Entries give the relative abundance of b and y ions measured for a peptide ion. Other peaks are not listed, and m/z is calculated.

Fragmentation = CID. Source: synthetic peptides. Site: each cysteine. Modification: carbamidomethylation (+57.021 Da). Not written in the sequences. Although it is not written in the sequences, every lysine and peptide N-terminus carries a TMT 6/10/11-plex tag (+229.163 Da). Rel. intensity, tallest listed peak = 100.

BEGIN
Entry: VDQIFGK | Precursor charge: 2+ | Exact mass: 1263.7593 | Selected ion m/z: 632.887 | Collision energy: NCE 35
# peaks
329.239(17) b1
347.228(1) y4^2
376.276(8) y1
433.297(26) y2
444.266(100) b2
572.324(32) b3
580.366(56) y3
685.408(27) b4
693.450(20) y4
821.508(63) y5
832.477(16) b5
889.498(5) b6
936.535(36) y6
END

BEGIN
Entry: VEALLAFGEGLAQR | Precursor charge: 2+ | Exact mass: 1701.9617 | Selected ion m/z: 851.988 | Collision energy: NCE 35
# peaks
303.178(3) y2
329.239(26) b1
374.215(5) y3
458.281(66) b2
487.299(6) y4
529.318(64) b3
531.291(2) y10^2
544.320(72) y5
642.402(99) b4
673.363(6) y6
687.872(1) y13^2
730.384(42) y7
755.486(100) b5
826.524(81) b6
877.453(65) y8
948.490(94) y9
973.592(33) b7
1030.613(16) b8
1061.574(76) y10
1159.656(33) b9
1174.658(40) y11
1216.677(13) b10
1245.695(53) y12
1329.762(11) b11
1374.738(50) y13
1400.799(8) b12
1528.857(9) b13
END

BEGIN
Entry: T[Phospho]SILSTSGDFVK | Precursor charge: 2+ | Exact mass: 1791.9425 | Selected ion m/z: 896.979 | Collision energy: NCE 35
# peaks
376.276(42) y1
411.184(20) b1
475.344(9) y2
498.216(4) b2
611.300(19) b3
622.413(100) y3
724.384(37) b4
737.440(10) y4
794.461(40) y5
811.416(6) b5
881.493(23) y6
912.464(1) b6
982.541(28) y7
999.496(1) b7
1056.518(3) b8
1069.573(54) y8
1171.545(54) b9
1182.657(47) y9
1295.741(13) y10
1318.613(5) b10
1382.773(51) y11
1417.681(16) b11
END

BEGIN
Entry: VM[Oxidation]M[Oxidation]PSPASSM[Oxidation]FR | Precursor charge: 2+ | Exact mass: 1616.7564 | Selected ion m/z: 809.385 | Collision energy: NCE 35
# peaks
322.187(3) y2
329.239(22) b1
449.708(2) y8^2
469.223(3) y3
476.274(18) b2
556.255(5) y4
623.309(23) b3
643.287(4) y5
645.270(4) y11^2
714.324(100) y6
720.362(3) b4
898.409(1) y8
975.484(10) b7
995.461(35) y9
1062.516(6) b8
1142.497(8) y10
1149.548(4) b9
1289.532(17) y11
1296.583(6) b10
1443.652(7) b11
END

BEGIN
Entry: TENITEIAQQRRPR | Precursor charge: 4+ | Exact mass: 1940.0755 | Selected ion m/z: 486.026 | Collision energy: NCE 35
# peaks
272.172(1) y2
331.218(1) b1
342.209(9) y8^3
385.223(12) y9^3
418.906(38) y10^3
420.749(2) y6^2
456.268(23) y7^2
460.260(8) b2
512.810(20) y8^2
557.311(1) b12^3
574.303(45) b3
577.331(51) y9^2
589.662(2) b13^3
627.855(100) y10^2
684.397(4) y11^2
687.387(16) b4
788.435(2) b5
917.478(2) b6
END

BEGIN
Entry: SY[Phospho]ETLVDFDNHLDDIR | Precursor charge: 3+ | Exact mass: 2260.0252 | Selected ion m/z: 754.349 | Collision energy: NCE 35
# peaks
288.203(27) y2
403.230(2) y3
441.725(2) y7^2
518.257(2) y4
572.773(6) y9^2
630.286(3) y10^2
631.341(5) y5
679.820(2) y11^2
689.274(2) b3
736.362(15) y12^2
768.400(1) y6
790.322(3) b4
815.853(4) b11^2
872.395(5) b12^2
882.443(2) y7
903.406(4) b5
929.909(7) b13^2
972.922(1) y15^2
987.422(100) b14^2
997.470(2) y8
1002.475(6) b6
1043.964(3) b15^2
1117.502(9) b7
1144.538(1) y9
1259.565(2) y10
1379.597(3) b9
1493.640(1) b10
END

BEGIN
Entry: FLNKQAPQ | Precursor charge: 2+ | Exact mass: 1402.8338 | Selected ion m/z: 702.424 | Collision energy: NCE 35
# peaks
244.129(7) y2
315.166(2) y3
377.239(9) b1
481.315(6) b4^2
490.323(6) b2
545.345(29) b5^2
580.863(100) b6^2
604.366(3) b3
629.390(11) b7^2
800.483(3) y5
914.526(6) y6
961.624(2) b4
1027.610(6) y7
1089.682(6) b5
1160.719(16) b6
END